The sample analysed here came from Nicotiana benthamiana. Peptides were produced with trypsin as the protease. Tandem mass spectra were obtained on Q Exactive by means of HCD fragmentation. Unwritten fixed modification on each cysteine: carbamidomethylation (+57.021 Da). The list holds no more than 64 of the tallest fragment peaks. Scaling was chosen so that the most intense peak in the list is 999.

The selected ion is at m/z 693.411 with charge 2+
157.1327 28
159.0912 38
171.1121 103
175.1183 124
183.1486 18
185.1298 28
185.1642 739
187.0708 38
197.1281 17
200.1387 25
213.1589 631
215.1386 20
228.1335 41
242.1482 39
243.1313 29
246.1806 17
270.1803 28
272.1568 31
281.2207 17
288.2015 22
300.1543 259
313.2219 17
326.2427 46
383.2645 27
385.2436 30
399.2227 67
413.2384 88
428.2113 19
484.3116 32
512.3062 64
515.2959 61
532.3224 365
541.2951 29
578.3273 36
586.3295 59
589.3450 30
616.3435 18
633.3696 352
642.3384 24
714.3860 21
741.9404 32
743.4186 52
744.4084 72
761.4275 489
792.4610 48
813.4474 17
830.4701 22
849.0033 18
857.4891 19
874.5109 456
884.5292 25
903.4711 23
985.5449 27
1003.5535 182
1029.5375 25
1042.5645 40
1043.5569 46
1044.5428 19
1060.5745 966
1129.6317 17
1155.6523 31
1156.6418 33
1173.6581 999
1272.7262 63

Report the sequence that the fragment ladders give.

The precursor at m/z 693.411, charge 2+, has a neutral mass of 1384.807 Da.

y ladder (C-terminus first), start = water + proton (19.018):
y1 175.1183: +156.1005 = R
y2 288.2015: +113.0832 = L/I
y4 532.3224: +244.1209 = a gap that could be F + P, or L/I + M
y5 633.3696: +101.0472 = T
y6 761.4275: +128.0579 = Q
y7 874.5109: +113.0834 = L/I
y8 1003.5535: +129.0426 = E
y9 1060.5745: +57.0210 = G
y10 1173.6581: +113.0836 = L/I
y11 1272.7262: +99.0681 = V
End of the y ladder to MH+: 113.09 = L/I

b series, N-terminal end first, starting from the mass of a proton (1.007):
b2 213.1589: +212.1516 = a gap that could be L/I + V
b3 326.2427: +113.0838 = L/I
b4 383.2645: +57.0218 = G
b5 512.3062: +129.0417 = E

From these steps alone: LVLGELQT[244.1209 Da]LR. L is written for L/I.

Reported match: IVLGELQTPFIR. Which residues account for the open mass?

244.1209: PF, 244.121 by calculation
Peptide mass: 1384.808 Da (calculated).

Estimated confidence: 0.99
Ions assigned: 1173.66 is y_10, 1060.57 is y_9, 185.16 is a_2, 213.16 is b_2, 761.43 is y_6, 874.51 is y_7, 532.32 is y_4, 633.37 is y_5, 300.15 is int LGE, 1003.55 is y_8, 175.12 is y_1, 171.11 is int LG, 413.24 is int LGEL, 744.41 is y_6-NH3, 399.22 is int VLGE, 512.31 is b_5, 1272.73 is y_11, 515.30 is y_4-NH3, 743.42 is y_6-H2O, 1043.56 is y_9-NH3, 326.24 is b_3, 1042.56 is y_9-H2O, 242.15 is int LQ, 187.07 is int GE, 578.33 is y_10-H2O++, 1156.64 is y_10-NH3, 484.31 is a_5, 1155.65 is y_10-H2O, 243.13 is int EL, 270.18 is int VLG, 985.54 is y_8-H2O, 383.26 is b_4, 288.20 is y_2, 215.14 is int EL-CO, 857.49 is y_7-NH3, 428.21 is int GELQ, 616.34 is y_5-NH3